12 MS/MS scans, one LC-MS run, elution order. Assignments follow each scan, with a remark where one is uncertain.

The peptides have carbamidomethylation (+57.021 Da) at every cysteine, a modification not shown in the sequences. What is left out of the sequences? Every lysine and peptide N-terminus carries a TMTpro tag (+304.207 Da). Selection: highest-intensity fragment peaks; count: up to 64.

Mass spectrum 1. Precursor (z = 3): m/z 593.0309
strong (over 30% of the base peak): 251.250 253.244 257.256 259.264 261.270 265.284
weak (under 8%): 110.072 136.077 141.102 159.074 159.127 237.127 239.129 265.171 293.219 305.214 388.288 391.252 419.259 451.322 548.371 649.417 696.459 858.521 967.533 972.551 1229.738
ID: NKYNTPK
Posterior probability: 90%
Elemental formula: C62[13C]21H136N14[15N]6O21
What each peak is: 136.077: immonium Y, 305.214: whole tag, 419.259: b_1, 451.322: y_1, 548.371: y_2, 649.417: y_3

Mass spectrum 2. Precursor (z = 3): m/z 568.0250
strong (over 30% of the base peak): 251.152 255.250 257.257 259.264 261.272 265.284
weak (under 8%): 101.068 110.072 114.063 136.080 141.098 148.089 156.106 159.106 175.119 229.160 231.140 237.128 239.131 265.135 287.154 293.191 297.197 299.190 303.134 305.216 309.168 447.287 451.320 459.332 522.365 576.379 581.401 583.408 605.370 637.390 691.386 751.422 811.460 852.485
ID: KLTGGADK
Posterior probability: 90%
Elemental formula: C57[13C]21H135N13[15N]6O21
What each peak is: 305.216: whole tag, 451.320: y_1, 637.390: y_3, 751.422: y_5, 852.485: y_6

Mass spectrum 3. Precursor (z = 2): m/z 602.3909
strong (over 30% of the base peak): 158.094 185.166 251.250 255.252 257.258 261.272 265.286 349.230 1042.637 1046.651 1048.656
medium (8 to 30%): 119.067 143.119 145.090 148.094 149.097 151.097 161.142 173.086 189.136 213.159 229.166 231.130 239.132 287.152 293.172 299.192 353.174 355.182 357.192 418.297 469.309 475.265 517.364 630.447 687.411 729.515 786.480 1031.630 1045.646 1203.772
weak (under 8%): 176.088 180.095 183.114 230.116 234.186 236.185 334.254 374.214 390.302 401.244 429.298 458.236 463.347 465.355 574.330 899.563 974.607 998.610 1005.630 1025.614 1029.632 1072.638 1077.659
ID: LVIVTAGAR
Posterior probability: 90%
Elemental formula: C48[13C]7H99N13[15N]2O14
What each peak is: 158.094: y_1-NH3, 357.192: y_4-NH3, 374.214: y_4, 390.302: a_1, 418.297: b_1, 458.236: y_5-NH3, 475.265: y_5, 517.364: b_2, 574.330: y_6, 630.447: b_3, 687.411: y_7, 729.515: b_4, 786.480: y_8, 1203.772: p

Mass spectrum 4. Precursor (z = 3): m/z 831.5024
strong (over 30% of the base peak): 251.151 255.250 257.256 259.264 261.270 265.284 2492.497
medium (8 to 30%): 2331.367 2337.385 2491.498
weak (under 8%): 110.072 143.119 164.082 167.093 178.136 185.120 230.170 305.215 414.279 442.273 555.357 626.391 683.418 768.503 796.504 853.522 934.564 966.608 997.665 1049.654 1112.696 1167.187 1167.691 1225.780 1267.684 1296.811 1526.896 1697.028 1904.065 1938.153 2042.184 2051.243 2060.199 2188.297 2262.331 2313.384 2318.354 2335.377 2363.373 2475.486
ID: HLAGLGLTEAIDKNK
Posterior probability: 90%
Elemental formula: C93[13C]21H193N23[15N]6O31
What each peak is: 110.072: immonium H, 305.215: whole tag, 414.279: a_1, 442.273: b_1, 555.357: b_2, 626.391: b_3, 683.418: b_4, 768.503: a_5, 796.504: b_5, 853.522: b_6, 966.608: b_7, 997.665: y_3, 1049.654: b_8-H2O, 1112.696: y_4, 1225.780: y_5, 1296.811: y_6, 1526.896: y_8, 1697.028: y_10, 1938.153: y_13, 2042.184: b_14, 2051.243: y_14, 2492.497: p

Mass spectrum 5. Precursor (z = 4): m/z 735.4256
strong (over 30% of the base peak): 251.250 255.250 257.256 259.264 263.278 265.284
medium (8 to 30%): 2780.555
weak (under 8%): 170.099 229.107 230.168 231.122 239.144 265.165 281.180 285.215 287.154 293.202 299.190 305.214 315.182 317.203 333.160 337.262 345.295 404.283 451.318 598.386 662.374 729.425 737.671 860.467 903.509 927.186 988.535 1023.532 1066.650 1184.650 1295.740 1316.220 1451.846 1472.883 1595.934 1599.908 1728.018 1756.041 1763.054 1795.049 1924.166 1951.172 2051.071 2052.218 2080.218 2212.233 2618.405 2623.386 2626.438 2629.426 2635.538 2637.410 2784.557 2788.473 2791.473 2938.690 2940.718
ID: VNKNEEKPVQMMFK
Posterior probability: 90%
Elemental formula: C107[13C]28H224N24[15N]8O34S2
Species: Cricetulus griseus
What each peak is: 305.214: whole tag, 404.283: b_1, 451.318: y_1, 598.386: y_2, 729.425: y_3, 860.467: y_4, 988.535: y_5, 1184.650: y_7, 1599.908: y_8-NH3, 1951.172: b_9, 2938.690: p

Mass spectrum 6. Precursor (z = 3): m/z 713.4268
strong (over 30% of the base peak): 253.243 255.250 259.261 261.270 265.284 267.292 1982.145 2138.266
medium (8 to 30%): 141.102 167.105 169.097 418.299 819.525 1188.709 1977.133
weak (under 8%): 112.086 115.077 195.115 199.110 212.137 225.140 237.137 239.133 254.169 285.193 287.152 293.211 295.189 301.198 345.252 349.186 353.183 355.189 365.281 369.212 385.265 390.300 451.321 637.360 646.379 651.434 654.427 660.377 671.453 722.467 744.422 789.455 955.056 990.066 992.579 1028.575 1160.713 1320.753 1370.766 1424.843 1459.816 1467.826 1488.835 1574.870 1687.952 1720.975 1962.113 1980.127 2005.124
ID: LPRPPPPEMPASLK
Posterior probability: 90%
Elemental formula: C86[13C]14H166N20[15N]4O24S
What each peak is: 112.086: immonium R-NH3, 390.300: a_1, 418.299: b_1, 451.321: y_1, 637.360: y_9++, 651.434: y_3, 654.427: b_3-NH3, 660.377: b_9++, 671.453: b_3, 722.467: y_4, 744.422: b_11++, 819.525: y_5, 1160.713: a_8, 1188.709: b_8, 1370.766: y_10, 1467.826: y_11, 1574.870: b_12, 1687.952: b_13, 1720.975: y_13, 2138.266: p

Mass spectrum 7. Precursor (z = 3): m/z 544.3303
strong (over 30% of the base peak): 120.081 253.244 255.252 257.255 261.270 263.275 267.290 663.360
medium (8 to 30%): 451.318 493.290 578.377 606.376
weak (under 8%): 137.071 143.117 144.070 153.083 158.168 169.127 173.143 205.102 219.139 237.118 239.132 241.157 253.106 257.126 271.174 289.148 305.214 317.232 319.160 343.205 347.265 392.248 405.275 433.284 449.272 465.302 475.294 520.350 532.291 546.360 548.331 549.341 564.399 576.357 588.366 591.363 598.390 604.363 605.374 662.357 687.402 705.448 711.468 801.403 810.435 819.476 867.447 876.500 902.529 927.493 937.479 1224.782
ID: SGVDFGSLLK
Posterior probability: 99%
Elemental formula: C62[13C]14H125N13[15N]4O21
What each peak is: 120.081: immonium F, 305.214: whole tag, 392.248: b_1, 449.272: b_2, 451.318: y_1, 520.350: a_3, 548.331: b_3, 564.399: y_2, 663.360: b_4, 810.435: b_5, 867.447: b_6

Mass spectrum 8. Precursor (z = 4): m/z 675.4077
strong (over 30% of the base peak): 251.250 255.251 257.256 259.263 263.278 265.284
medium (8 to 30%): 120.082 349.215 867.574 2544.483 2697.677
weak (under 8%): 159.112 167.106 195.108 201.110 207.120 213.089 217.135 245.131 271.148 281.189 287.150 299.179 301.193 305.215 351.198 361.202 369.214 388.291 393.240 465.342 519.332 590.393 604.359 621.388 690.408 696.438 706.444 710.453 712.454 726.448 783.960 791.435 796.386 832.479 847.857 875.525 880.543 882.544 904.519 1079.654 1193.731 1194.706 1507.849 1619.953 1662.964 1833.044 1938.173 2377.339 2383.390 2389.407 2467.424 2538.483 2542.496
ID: GIEKPPFELPDFIKR
Posterior probability: 90%
Elemental formula: C109[13C]21H207N23[15N]6O31
What each peak is: 120.082: immonium F, 305.215: whole tag, 590.393: y_2-NH3, 604.359: b_3, 867.574: y_4, 1079.654: y_6, 1619.953: b_9, 1662.964: y_11

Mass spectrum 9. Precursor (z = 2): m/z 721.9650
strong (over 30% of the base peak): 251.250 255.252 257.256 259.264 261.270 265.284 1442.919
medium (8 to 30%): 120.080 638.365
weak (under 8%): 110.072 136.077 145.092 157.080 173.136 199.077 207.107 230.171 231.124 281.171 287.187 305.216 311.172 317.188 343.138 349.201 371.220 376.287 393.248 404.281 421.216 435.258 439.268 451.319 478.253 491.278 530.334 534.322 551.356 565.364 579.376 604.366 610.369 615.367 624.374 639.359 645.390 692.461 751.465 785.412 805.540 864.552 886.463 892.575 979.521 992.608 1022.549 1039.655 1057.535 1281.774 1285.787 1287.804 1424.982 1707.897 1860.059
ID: VFSLLQK
Posterior probability: 90%
Elemental formula: C56[13C]14H117N11[15N]4O16
Species: Cricetulus griseus
What each peak is: 120.080: immonium F, 305.216: whole tag, 376.287: a_1, 404.281: b_1, 451.319: y_1, 551.356: b_2, 579.376: y_2, 692.461: y_3, 751.465: b_4, 805.540: y_4, 864.552: b_5, 892.575: y_5, 992.608: b_6, 1039.655: y_6, 1442.919: p

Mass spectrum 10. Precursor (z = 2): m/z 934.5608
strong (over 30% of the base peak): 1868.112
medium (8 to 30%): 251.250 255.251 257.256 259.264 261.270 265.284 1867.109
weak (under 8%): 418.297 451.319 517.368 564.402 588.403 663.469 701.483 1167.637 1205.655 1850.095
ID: IVAISCAADVLK
Posterior probability: 90%
Elemental formula: C71[13C]14H148N16[15N]4O23S
Species: Cricetulus griseus
What each peak is: 418.297: b_1, 451.319: y_1, 517.368: b_2, 564.402: y_2, 588.403: b_3, 663.469: y_3, 701.483: b_4, 1167.637: y_8, 1205.655: b_9, 1868.112: p

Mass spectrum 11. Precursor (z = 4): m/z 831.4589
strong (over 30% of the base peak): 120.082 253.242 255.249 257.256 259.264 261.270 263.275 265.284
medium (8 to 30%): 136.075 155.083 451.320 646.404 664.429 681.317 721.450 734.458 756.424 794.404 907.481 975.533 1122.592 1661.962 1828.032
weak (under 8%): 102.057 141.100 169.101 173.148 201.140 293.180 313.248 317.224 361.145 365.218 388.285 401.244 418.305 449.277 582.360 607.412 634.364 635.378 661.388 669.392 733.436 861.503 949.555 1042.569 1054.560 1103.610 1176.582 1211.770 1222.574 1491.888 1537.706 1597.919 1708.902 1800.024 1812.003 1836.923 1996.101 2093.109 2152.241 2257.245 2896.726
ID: LSEVQNM(ox)ASEEKLEQLLSSMK
Posterior probability: 90%
Elemental formula: C124[13C]21H247N29[15N]6O47S2
Species: Cricetulus griseus
What each peak is: 418.305: b_1, 451.320: y_1, 582.360: y_2, 634.364: b_3, 669.392: y_3, 733.436: b_4, 756.424: y_4, 861.503: b_5, 975.533: b_6, 1042.569: b_13++, 1122.592: b_7, 1176.582: b_8-NH3

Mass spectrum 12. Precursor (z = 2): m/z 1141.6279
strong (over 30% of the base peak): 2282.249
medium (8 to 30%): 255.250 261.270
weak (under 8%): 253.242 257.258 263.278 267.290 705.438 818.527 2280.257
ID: SITVIGGGFLGSELACALGR
Posterior probability: 60%
Other contenders: another sequence or form (prob. 40%)
What each peak is: 705.438: b_4, 818.527: b_5, 2282.249: p

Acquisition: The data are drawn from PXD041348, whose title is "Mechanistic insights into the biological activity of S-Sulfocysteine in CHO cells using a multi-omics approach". Biological source: Cricetulus griseus. Sample details: run type: fraction series; strain: CHO-K1 GS; material: cells; extract: tryptic peptides, high pH reversed-phase fraction; fraction: fraction 4. Cleavage enzyme: trypsin. Data acquired on timsTOF Pro.